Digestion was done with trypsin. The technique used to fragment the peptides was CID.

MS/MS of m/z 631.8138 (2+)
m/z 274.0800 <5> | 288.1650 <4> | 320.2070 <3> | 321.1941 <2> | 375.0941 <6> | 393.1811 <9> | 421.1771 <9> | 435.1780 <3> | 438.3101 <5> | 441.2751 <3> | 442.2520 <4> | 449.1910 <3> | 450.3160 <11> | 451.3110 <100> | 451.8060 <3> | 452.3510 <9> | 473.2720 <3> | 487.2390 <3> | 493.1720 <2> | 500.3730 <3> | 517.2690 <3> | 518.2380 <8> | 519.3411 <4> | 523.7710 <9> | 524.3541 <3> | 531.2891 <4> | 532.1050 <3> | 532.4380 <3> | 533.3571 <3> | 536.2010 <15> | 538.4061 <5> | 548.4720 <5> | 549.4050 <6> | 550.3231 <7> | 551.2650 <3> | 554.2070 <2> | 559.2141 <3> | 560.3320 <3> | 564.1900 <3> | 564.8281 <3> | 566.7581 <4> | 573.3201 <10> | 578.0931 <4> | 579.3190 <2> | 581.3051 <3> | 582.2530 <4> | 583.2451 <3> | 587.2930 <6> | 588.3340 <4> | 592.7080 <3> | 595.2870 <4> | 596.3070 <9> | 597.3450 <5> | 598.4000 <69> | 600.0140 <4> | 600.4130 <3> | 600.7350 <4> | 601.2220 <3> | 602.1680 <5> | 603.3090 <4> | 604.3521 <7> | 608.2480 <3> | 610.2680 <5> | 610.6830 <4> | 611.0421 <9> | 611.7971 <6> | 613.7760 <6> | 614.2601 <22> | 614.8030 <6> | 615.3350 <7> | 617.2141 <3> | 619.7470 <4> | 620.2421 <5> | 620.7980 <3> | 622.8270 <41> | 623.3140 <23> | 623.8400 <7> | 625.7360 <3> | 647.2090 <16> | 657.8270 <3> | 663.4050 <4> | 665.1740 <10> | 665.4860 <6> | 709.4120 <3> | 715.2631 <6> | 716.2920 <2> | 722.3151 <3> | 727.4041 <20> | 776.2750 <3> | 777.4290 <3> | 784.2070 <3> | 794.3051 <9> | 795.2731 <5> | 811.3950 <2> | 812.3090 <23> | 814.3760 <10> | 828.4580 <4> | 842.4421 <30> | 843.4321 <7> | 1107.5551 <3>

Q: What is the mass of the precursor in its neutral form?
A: Result 1261.613 Da; calc: (m/z − 1.00728) × 2.

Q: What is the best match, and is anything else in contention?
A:
#1 TDGFDEFK[+304.2071] [0.99]

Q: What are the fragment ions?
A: {"393.1811": "a4", "421.1771": "b4", "451.3110": "y1", "523.7710": "y6^2", "536.2010": "b5", "581.3051": "y7^2", "598.4000": "y2", "622.8270": "precursor-18^2", "623.3140": "precursor-17^2", "647.2090": "b6-18", "709.4120": "y3-18", "727.4041": "y3", "794.3051": "b7-18", "812.3090": "b7", "842.4421": "y4", "843.4321": "y4 iso1"}

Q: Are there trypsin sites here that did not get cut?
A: Zero missed sites.